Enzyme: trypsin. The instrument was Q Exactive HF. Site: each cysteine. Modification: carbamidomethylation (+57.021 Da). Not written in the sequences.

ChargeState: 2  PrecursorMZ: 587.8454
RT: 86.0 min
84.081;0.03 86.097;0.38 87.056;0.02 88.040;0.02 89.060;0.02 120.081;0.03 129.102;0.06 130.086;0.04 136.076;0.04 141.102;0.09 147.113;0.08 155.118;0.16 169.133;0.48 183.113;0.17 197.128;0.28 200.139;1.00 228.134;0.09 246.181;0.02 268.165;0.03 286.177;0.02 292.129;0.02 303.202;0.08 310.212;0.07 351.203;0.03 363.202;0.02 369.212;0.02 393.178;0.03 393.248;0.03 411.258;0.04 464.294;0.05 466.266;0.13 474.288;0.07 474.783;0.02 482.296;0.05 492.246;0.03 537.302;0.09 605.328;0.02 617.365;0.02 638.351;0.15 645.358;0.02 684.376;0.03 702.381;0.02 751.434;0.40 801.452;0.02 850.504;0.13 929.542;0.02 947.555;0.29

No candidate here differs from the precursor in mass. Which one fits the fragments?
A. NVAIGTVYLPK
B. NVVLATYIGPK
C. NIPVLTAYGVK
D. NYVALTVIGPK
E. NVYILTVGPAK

Option: C; peptide: NIPVLTAYGVK. Matching the b and y ions to the spectrum gives 1 for A, 1 for B, 10 for C, 1 for D and 1 for E.

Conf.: 0.99
Explained peaks:
200.139 → a2
169.133 → int(PV-CO)
751.434 → y7
86.097 → imm L/I
947.555 → y9
197.128 → int(PV)
638.351 → y6
466.266 → y4
850.504 → y8
228.134 → b2
537.302 → y5
303.202 → y3
147.113 → y1
310.212 → int(IPV)
129.102 → y1-H2O
482.296 → int(PVLTA)
136.076 → imm Y
411.258 → int(PVLT)
130.086 → y1-NH3
84.081 → imm K-NH3
393.178 → int(TAYG)
645.358 → int(PVLTAY)
292.129 → int(AYG)
246.181 → y2
286.177 → y3-NH3
87.056 → a1